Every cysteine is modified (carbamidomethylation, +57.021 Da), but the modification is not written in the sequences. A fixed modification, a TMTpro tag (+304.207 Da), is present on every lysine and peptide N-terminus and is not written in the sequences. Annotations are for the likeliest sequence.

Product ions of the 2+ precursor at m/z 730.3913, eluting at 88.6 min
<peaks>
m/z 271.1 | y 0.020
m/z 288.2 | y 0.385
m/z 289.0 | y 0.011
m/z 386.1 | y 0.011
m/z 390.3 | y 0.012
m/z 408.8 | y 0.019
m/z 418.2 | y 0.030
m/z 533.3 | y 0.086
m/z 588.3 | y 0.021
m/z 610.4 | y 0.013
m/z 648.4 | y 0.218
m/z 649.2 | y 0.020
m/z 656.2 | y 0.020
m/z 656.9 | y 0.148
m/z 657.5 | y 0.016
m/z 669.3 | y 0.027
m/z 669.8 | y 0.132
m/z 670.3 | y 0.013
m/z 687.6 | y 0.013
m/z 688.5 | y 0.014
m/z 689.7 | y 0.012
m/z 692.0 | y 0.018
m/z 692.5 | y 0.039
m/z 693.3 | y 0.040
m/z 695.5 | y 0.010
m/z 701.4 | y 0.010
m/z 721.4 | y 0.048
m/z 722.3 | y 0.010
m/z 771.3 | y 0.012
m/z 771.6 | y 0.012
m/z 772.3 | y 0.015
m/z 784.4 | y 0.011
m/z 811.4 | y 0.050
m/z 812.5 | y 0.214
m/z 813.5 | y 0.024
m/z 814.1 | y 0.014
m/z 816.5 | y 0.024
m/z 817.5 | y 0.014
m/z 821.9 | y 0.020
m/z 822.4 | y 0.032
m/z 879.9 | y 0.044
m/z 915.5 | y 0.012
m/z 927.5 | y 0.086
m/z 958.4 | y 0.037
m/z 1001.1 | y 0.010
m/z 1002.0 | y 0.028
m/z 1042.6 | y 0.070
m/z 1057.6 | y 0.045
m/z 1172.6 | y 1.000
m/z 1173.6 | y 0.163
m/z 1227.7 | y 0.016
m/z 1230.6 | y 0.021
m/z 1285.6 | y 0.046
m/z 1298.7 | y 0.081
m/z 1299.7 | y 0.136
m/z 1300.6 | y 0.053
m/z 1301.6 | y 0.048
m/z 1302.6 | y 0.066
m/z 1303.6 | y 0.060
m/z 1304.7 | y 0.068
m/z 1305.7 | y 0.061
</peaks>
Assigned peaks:
* 288.2 = y2
* 812.5 = y6
* 927.5 = y7
* 1042.6 = y8
* 418.2 = b1
* 533.3 = b2
* 648.4 = b3
* 811.4 = b4
* 958.4 = b5
* 1057.6 = b6
* 1172.6 = b7
* 1285.6 = b8
* 721.4 = prec-18(2+)
* 649.2 = b3 M+1
* 813.5 = y6 M+1
* 1173.6 = b7 M+1
Putative peptide: LDDYFVDLR, confident, 99%
Molecular formula: C61[13C]7H103N13[15N]2O20; Monoisotopic mass: 1458.7679 Da; Matched intensity: 63%; Bond coverage: 8 of 8; Measured neutral mass: 1458.768 Da; Residues the ladder does not order: none

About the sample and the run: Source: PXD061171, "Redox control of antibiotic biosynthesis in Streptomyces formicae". The sample comes from Streptomyces formicae. Recorded for this sample: material: whole-cell biomass; medium: SFM agar; time: 5 days growth. The protein sample was treated with trypsin for digestion. Instrument: Orbitrap Eclipse, CID. Fragment m/z values are accurate only to about 0.5.